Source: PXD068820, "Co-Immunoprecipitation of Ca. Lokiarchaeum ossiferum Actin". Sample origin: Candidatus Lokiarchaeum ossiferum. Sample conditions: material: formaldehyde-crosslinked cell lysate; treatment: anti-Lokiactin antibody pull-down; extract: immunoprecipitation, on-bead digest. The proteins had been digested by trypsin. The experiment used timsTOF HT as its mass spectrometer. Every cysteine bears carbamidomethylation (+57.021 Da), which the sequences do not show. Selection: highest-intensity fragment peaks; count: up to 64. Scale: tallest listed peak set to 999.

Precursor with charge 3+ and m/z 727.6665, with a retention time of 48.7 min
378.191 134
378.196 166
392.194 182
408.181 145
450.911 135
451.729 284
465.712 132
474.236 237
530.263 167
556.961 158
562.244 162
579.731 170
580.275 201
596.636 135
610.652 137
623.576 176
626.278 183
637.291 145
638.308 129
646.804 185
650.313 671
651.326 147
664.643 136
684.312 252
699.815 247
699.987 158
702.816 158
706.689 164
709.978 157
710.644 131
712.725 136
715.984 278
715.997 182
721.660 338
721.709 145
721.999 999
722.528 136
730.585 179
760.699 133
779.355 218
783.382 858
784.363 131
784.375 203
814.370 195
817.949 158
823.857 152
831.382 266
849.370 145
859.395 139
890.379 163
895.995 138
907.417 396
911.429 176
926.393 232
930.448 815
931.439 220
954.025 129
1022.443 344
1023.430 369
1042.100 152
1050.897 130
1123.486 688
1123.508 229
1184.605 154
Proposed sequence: GNHFIDVFQTDQEFGDPSK
P(correct): 0.90
PTMs: none | Molecular formula: C97H137N25O33 | Backbone bonds with an ion: 8 of 18 | Source protein: Uncharacterized protein (NEF87_002058, A0ABY6HQJ0) | Protein positions: 145-163 | Species: Candidatus Lokiarchaeum | Observed mass: 2179.978 Da | Stretches of unproven order: G1-D6, F14-K19
Ions assigned: 392.194 [b7++] | 562.244 [y10++] | 580.275 [b10++] | 626.278 [y11++] | 650.313 [y6] | 684.312 [b6] | 699.815 [y12++] | 721.660 [precursor-H2O+++] | 721.999 [precursor-NH3+++] | 779.355 [y7] | 783.382 [b7] | 859.395 [b15-H2O++] | 890.379 [y8-NH3] | 907.417 [y8] | 930.448 [b8] | 1022.443 [y9] | 1123.486 [y10]